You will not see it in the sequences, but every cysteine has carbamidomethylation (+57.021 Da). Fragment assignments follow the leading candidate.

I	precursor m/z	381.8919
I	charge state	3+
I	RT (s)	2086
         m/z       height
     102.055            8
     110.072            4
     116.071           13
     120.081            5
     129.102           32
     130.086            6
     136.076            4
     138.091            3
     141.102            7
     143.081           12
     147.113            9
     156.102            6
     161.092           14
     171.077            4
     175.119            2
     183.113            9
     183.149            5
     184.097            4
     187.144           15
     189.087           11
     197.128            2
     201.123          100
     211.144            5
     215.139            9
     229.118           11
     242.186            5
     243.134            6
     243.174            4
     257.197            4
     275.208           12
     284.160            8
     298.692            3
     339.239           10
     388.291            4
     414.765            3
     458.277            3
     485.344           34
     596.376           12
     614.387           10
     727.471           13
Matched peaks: 147.113 y1, 275.208 y2, 388.291 y3, 485.344 y4, 243.174 y4++, 614.387 y5, 727.471 y6, 414.765 y7++, 458.277 y8++, 229.118 b2, 129.102 y1-H2O, 130.086 y1-NH3, 257.197 y2-H2O, 596.376 y5-H2O, 298.692 y5-H2O++, 201.123 a2, 161.092 internal ST-CO, 171.077 internal ST-H2O, 183.149 internal PL-CO, 187.144 internal TI-CO, 189.087 internal ST, 197.128 internal TI-H2O, 211.144 internal PL, 215.139 internal TI, 242.186 internal LK, 243.134 internal IE, 339.239 internal PLK, 102.055 immonium E
Putative peptide: DLSTIEPLKK, probability 0.50 or DISTLEPLKK, probability 0.50
Measured neutral mass: 1142.654 Da

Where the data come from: The specimen is from Homo sapiens. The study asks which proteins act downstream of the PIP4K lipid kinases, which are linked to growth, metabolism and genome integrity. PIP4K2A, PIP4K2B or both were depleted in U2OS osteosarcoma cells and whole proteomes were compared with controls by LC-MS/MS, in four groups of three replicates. Recorded for this sample: strain: U2OS; material: cells. The sample was digested using trypsin. These spectra were measured on Q Exactive.